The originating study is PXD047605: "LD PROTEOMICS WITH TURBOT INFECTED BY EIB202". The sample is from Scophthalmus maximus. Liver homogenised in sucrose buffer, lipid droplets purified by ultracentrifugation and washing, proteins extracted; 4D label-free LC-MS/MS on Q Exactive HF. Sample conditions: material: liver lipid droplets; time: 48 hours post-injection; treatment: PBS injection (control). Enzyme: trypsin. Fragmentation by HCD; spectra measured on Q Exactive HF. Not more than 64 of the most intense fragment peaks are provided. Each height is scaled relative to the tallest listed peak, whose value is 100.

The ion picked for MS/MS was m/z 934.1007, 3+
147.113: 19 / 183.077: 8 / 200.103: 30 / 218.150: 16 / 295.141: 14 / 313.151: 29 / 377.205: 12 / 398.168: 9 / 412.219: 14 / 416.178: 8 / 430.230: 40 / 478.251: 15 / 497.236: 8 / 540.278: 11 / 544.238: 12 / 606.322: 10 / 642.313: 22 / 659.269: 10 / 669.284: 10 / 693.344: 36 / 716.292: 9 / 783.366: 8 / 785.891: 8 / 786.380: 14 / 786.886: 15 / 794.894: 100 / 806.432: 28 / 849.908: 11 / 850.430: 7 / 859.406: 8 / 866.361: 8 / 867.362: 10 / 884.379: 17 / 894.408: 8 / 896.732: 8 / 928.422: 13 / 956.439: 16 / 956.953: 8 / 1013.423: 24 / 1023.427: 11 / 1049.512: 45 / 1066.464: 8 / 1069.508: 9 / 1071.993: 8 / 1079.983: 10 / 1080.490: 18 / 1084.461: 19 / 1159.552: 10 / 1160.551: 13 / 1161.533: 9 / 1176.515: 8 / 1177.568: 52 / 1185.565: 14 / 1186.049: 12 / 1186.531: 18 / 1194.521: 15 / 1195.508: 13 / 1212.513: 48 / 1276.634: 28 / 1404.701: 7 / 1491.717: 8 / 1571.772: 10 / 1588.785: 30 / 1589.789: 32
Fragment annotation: 147.113 y1 | 183.077 b2-NH3 | 200.103 b2 | 295.141 y5-NH3 2+ | 313.151 int(QPS) | 377.205 y3 | 398.168 b4-H2O | 412.219 int(PSQV) | 416.178 b4 | 430.230 int(LSQT) | 478.251 y4 | 497.236 int(PAEAQ) | 540.278 int(PSQVQ) | 544.238 b5 | 659.269 b6 | 693.344 y6 | 716.292 b7 | 785.891 y14-H2O 2+ | 786.380 y14-NH3 2+ | 786.886 y14-NH3 2+ isotope | 794.894 y14 2+ | 806.432 y7 | 866.361 b9-H2O | 867.362 b9-NH3 | 884.379 b9 | 928.422 p-NH3 3+ | 1013.423 b10 | 1049.512 y9 | 1084.461 b11 | 1159.552 y10-H2O | 1160.551 y10-NH3 | 1177.568 y10 | 1194.521 b12-H2O | 1212.513 b12 | 1276.634 y11 | 1404.701 y12 | 1491.717 y13 | 1571.772 y14-NH3 | 1588.785 y14 | 1589.789 y14 isotope
Peptide: AQSEQN[+0.9840]GPAEAQPSQVQNELSQTTEK [0.99]
Mods: deamidation on N6; Theoretical neutral mass: 2799.2795 Da; Bonds covered: 19 of 25; Neutral mass: 2799.280 Da